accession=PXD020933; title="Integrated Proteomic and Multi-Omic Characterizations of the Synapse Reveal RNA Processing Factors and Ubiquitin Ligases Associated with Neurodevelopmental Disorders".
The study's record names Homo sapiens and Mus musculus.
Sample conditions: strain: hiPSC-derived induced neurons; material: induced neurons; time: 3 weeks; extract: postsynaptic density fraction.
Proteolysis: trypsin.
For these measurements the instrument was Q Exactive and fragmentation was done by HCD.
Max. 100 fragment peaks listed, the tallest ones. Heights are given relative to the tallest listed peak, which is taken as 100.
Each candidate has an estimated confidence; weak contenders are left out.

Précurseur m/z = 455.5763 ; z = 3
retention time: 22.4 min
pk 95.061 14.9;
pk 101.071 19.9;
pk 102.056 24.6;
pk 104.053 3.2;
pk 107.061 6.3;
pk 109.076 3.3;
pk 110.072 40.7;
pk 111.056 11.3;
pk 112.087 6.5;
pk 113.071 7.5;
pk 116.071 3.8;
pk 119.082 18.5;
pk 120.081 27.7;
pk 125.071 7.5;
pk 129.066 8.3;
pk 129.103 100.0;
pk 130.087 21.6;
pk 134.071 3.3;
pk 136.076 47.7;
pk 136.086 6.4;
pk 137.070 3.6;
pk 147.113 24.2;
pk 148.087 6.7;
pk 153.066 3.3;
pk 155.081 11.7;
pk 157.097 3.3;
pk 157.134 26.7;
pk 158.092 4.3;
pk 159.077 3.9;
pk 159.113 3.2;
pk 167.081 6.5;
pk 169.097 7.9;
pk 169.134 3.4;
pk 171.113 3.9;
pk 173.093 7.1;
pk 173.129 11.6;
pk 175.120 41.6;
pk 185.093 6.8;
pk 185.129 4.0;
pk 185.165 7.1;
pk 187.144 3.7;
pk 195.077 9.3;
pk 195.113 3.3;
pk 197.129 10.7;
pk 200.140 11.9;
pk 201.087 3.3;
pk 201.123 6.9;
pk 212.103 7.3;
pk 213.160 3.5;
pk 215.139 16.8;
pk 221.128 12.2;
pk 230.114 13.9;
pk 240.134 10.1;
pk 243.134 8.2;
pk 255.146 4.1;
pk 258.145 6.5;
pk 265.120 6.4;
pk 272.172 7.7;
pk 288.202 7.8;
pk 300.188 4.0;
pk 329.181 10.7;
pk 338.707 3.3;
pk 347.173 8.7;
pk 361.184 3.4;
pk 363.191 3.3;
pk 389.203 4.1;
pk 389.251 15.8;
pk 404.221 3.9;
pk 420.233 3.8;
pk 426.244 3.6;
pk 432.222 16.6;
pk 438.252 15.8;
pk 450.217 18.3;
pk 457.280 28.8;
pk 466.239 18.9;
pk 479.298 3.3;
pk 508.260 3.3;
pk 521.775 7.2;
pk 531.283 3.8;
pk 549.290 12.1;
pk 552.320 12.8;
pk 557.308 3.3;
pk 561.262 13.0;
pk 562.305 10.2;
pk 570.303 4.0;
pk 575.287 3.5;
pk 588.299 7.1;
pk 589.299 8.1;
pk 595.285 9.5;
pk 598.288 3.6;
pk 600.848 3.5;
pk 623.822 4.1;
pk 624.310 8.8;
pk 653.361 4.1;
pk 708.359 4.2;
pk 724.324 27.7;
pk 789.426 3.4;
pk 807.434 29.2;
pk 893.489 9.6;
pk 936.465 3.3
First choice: TQAKEPGTYTLR
Assignment confidence: high, 99%
Molecular formula: C59H97N17O20
Error: -1.8 ppm
Matched intensity: 23%
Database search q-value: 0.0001
Measured neutral mass: 1363.707 Da
Order not fixed by the main ion series: T1-Q2, A3-E5, P6-G7
Peak labels:
m/z 175.120: y1+
m/z 288.202: y2+
m/z 389.251: y3+
m/z 552.320: y4+
m/z 653.361: y5+
m/z 807.434: y7+
m/z 404.221: y7++
m/z 230.114: b2+
m/z 158.092: y1-NH3+
m/z 789.426: y7-H2O+
m/z 623.822: y11-NH3++
m/z 212.103: b2-H2O+
m/z 101.071: imm(Q)
m/z 102.056: imm(E)
m/z 112.087: imm(R-NH3)
m/z 136.076: imm(Y)